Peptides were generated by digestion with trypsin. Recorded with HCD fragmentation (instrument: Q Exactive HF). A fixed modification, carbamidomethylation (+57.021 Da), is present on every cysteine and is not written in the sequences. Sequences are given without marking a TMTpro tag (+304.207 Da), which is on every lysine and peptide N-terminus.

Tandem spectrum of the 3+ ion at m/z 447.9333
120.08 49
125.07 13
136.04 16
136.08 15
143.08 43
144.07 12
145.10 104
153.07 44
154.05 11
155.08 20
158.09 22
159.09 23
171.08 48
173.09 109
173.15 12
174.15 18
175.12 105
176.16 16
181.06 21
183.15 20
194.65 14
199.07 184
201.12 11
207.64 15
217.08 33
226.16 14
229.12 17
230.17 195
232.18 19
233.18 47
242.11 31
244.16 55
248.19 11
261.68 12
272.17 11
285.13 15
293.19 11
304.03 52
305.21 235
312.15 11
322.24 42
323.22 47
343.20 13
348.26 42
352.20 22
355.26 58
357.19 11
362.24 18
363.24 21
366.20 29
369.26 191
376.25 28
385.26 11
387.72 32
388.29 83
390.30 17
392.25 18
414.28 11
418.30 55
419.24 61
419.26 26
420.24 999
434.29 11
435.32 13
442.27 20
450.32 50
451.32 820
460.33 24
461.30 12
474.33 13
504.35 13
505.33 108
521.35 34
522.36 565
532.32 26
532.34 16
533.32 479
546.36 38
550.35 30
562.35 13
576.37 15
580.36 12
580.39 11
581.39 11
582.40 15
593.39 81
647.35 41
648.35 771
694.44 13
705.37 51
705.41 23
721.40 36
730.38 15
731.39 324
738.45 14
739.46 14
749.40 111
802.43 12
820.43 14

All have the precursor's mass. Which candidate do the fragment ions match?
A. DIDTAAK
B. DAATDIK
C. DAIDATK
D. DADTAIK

A, peptide DIDTAAK. Per candidate, the matched b and y ions number 11 for A, 3 for B, 3 for C and 3 for D.

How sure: almost certain
Interpreted peaks:
* 451.32 = y1
* 226.16 = y1(2+)
* 522.36 = y2
* 261.68 = y2(2+)
* 593.39 = y3
* 694.44 = y4
* 420.24 = b1
* 533.32 = b2
* 648.35 = b3
* 749.40 = b4
* 820.43 = b5
* 434.29 = y1-17
* 504.35 = y2-18
* 576.37 = y3-17
* 731.39 = b4-18
* 802.43 = b5-18
* 392.25 = a1
* 505.33 = a2
* 721.40 = a4
* 143.08 = int AA
* 145.10 = int TA-28
* 155.08 = int TA-18
* 173.09 = int TA
* 199.07 = int DT-18
* 201.12 = int ID-28
* 217.08 = int DT
* 229.12 = int ID
* 305.21 = tag ion